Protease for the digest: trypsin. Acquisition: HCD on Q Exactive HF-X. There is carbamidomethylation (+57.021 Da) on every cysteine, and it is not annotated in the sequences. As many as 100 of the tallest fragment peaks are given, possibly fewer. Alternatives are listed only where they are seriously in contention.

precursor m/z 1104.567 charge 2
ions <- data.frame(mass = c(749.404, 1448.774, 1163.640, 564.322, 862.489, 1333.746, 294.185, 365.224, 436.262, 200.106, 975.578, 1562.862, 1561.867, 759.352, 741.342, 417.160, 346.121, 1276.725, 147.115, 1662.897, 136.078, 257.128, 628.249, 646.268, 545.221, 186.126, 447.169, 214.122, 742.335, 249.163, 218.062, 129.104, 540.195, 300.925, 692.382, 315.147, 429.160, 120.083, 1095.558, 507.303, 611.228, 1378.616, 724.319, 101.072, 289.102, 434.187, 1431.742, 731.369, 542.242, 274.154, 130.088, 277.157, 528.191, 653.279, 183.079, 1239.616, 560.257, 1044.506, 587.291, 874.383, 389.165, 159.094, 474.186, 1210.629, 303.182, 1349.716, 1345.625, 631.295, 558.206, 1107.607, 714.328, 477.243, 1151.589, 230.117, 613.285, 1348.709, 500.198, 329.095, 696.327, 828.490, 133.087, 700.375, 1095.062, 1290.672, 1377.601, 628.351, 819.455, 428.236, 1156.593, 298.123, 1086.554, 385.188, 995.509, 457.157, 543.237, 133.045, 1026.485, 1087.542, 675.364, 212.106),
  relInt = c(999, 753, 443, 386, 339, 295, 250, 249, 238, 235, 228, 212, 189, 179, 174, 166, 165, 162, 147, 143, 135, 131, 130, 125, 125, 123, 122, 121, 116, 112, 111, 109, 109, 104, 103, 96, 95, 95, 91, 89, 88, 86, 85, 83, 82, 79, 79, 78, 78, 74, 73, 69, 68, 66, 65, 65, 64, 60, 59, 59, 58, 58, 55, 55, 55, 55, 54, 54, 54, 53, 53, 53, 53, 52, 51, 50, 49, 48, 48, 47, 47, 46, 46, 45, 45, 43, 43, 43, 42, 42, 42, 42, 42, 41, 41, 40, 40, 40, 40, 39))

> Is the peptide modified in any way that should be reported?
Yes, this peptide carries oxidation on M12.

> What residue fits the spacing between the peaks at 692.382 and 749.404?
The residue matching the gap of 57.022 is glycine (G), residue mass 57.021.

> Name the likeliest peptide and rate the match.
* AQGCQTLNGLGM[+15.9949]LVGQGAAAFK - 0.98

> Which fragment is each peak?
y1 at 147.115, y2 at 294.185, y3 at 365.224, y4 at 436.262, y5 at 507.303, y6 at 564.322, y7 at 692.382, y8 at 749.404, y16 at 1562.862, b2 at 200.106, b3 at 257.128, b4 at 417.160, b5 at 545.221, b6 at 646.268, b7 at 759.352, y1-H2O at 129.104, y1-NH3 at 130.088, y2-NH3 at 277.157, b2-NH3 at 183.079, b5-NH3 at 528.191, b7-H2O at 741.342, b7-NH3 at 742.335, b10-NH3 at 1026.485, a4 at 389.165, precursor-H2O^2+ at 1095.558, AAA internal at 214.122, QGC internal at 346.121, GCQT internal at 447.169, QGCQ internal at 474.186, imm Q at 101.072, imm F at 120.083, imm C(cam) at 133.045

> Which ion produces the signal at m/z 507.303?
The signal at m/z 507.303 is annotated y5: the last 5 residues (AAAFK), charge 1+.

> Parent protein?
Shikimate dehydrogenase (NADP(+)) (aroE, A0AAW9JZ82, Carnobacterium maltaromaticum), residues 249 to 270.